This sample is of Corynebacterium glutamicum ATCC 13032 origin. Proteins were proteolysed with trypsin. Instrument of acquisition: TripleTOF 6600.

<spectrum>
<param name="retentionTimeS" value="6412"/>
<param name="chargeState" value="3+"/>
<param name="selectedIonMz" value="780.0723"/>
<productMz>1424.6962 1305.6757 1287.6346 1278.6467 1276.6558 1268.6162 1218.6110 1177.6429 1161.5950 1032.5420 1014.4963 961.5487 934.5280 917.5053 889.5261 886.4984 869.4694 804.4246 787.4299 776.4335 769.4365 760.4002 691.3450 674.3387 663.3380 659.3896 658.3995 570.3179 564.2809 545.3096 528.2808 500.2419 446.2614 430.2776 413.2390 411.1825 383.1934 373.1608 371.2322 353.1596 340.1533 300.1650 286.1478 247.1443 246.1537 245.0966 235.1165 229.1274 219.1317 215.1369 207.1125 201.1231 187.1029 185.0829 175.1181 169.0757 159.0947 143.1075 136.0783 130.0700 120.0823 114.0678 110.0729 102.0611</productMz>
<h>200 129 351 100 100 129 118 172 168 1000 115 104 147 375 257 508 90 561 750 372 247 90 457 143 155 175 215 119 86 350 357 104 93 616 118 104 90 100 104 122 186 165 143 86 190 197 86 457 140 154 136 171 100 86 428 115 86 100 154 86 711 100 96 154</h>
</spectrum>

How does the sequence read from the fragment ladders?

The precursor at m/z 780.0723, charge 3+, has a neutral mass of 2337.195 Da.

y series (read from the C-terminus; start 19.018, water plus a proton):
y1 175.1181: +156.1003 = R
y2 246.1537: +71.0356 = A
y4 430.2776: +184.1239 = tentatively A + L/I, order unknown
y5 545.3096: +115.0320 = D
y6 658.3995: +113.0899 = L/I
y7 787.4299: +129.0304 = E
y8 886.4984: +99.0685 = V
From the last y ion up to MH+: 1451.70 = an open gap

b series, read from the N-terminus, beginning at a proton (1.007):
b2 286.1478: +285.1405 = tentatively E + R, or V + W, order unknown
b4 528.2808: +242.1330 = tentatively E + L/I, or K + N, order unknown
b5 691.3450: +163.0642 = Y
b6 804.4246: +113.0796 = L/I
b7 917.5053: +113.0807 = L/I
b8 1032.5420: +115.0367 = D
b9 1161.5950: +129.0530 = E
b10 1218.6110: +57.0160 = G

Across the two ladders, b 1218.6110 to the complement of y 886.4984: 234.10 = tentatively A + Y, or F + S, or H + P, order unknown

That gives <285.1405><242.1330>YLLDEG<234.10>VELD<184.1239>AR; these steps do not settle the rest. I and L are not distinguished.

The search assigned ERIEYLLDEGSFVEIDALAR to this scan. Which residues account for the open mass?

Gap 285.1405 -> ER (285.144)
Gap 242.1330 -> IE (242.127)
Gap 234.10 -> SF (234.100)
Gap 184.1239 -> AL (184.121)
Peptide mass: 2337.185 Da (calculated).

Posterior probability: 99%
Assigned peaks: 120.0823: immonium F; 136.0783: immonium Y; 175.1181: y1; 229.1274: y2-NH3; 246.1537: y2; 247.1443: FV internal; 286.1478: b2; 413.2390: IDAL internal; 430.2776: y4; 528.2808: b4; 545.3096: y5; 658.3995: y6; 691.3450: b5; 776.4335: a6; 787.4299: y7; 804.4246: b6; 869.4694: y8-NH3; 886.4984: y8; 917.5053: b7; 1032.5420: b8; 1161.5950: b9; 1177.6429: y11; 1218.6110: b10; 1287.6346: b11-H2O